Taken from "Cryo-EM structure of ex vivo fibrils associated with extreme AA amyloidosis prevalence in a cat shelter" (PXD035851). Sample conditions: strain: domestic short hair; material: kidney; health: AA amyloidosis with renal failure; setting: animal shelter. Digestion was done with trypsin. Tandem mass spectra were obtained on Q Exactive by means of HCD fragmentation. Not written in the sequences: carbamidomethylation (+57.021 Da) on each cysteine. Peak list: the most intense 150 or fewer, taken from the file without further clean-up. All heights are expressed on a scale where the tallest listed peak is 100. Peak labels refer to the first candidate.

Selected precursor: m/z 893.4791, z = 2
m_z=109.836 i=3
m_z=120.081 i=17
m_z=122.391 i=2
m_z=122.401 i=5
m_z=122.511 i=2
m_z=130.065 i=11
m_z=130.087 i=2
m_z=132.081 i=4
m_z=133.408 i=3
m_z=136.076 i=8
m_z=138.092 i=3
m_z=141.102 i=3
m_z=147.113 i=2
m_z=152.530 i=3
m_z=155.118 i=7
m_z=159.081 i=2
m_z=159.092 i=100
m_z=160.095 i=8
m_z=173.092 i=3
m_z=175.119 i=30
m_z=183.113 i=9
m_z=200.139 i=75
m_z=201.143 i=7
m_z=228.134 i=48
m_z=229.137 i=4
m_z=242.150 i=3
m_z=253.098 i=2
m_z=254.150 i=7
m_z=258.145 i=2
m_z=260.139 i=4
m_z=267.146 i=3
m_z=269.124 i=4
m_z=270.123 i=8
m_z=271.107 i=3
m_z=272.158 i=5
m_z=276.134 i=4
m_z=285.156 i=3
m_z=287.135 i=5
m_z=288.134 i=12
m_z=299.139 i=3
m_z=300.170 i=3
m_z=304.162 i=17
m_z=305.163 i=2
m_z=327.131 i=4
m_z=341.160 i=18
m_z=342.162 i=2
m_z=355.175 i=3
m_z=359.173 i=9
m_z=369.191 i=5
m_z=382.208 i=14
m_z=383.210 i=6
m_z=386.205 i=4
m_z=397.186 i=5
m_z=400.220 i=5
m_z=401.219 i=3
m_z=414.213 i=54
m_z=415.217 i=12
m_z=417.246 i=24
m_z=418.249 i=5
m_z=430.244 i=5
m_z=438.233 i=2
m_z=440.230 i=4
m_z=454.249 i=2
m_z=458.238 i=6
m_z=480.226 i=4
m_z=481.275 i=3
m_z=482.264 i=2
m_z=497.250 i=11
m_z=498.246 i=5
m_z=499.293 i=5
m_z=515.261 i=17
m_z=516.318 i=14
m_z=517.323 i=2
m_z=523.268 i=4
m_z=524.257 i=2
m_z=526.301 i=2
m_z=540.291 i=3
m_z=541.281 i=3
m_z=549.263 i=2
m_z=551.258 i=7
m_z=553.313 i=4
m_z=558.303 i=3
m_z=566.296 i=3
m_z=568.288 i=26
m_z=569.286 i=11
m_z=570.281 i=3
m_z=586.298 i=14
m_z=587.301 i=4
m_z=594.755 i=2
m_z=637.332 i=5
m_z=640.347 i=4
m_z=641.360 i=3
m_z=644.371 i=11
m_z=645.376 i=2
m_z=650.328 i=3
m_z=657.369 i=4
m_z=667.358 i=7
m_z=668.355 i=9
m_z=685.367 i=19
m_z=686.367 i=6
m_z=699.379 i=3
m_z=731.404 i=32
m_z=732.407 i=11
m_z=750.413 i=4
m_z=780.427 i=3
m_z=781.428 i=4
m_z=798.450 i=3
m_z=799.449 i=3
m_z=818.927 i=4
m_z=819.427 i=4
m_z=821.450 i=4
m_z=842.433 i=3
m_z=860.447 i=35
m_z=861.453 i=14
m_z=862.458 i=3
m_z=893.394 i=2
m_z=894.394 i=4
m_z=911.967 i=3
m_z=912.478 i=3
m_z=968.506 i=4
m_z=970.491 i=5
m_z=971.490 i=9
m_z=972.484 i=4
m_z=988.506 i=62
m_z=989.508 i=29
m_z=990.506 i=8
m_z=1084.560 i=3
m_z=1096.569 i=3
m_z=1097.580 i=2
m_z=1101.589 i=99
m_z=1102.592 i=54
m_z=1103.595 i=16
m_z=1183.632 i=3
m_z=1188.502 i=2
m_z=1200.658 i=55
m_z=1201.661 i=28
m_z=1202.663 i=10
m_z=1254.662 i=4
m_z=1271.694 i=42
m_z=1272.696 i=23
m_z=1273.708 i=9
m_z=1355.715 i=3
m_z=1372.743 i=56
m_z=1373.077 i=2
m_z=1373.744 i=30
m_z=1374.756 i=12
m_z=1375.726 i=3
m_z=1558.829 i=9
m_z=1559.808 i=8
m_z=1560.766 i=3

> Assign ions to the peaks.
{"175.119": "y1 +R", "304.162": "y2 +E", "417.246": "y3 +L", "516.318": "y4 +V", "644.371": "y5 +Q", "731.404": "y6 +S", "860.447": "y7 +E", "988.506": "y8 +Q", "1101.589": "y9 +L", "1200.658": "y10 +V", "1271.694": "y11 +A", "1372.743": "y12 +T", "1558.829": "y13 +W", "228.134": "b2 +NL", "414.213": "b3 +W", "515.261": "b4 +T", "586.298": "b5 +A", "685.367": "b6 +V", "798.450": "b7 +L", "287.135": "y2-NH3", "400.220": "y3-NH3", "499.293": "y4-NH3", "842.433": "y7-H2O", "970.491": "y8-H2O", "1084.560": "y9-NH3", "1183.632": "y10-NH3", "1254.662": "y11-NH3", "1355.715": "y12-NH3", "397.186": "b3-NH3", "497.250": "b4-H2O", "568.288": "b5-H2O", "667.358": "b6-H2O", "781.428": "b7-NH3", "200.139": "a2", "558.303": "a5", "657.369": "a6", "173.092": "internal TA", "242.150": "internal LQ", "260.139": "internal WT-CO", "270.123": "internal WT-H2O", "288.134": "internal WT", "300.170": "internal LW", "341.160": "internal WTA-H2O", "359.173": "internal WTA", "383.210": "internal LWT-H2O", "401.219": "internal LWT", "458.238": "internal WTAV", "159.092": "W immonium", "160.095": "W immonium isotope", "201.143": "a2 isotope", "229.137": "b2 isotope", "305.163": "y2 isotope", "342.162": "internal WTA-H2O isotope", "415.217": "b3 isotope", "418.249": "y3 isotope", "517.323": "y4 isotope", "587.301": "b5 isotope", "645.376": "y5 isotope", "686.367": "b6 isotope", "732.407": "y6 isotope", "799.449": "b7 isotope", "861.453": "y7 isotope", "862.458": "y7 2nd isotope", "989.508": "y8 isotope", "990.506": "y8 2nd isotope", "1102.592": "y9 isotope", "1103.595": "y9 2nd isotope", "1201.661": "y10 isotope", "1202.663": "y10 2nd isotope", "1272.696": "y11 isotope", "1273.708": "y11 2nd isotope", "1373.744": "y12 isotope", "1374.756": "y12 2nd isotope"}

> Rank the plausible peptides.
NLWTAVLQESQVLER (confidence 99%)
Probable second peptide in the scan: YYGGGYGSTQATFMVFQALAQYQK [z=3] - y1 147.113, b2 327.131, y3 438.233, y4 566.296, y5 637.332, y6 750.413, y7 821.450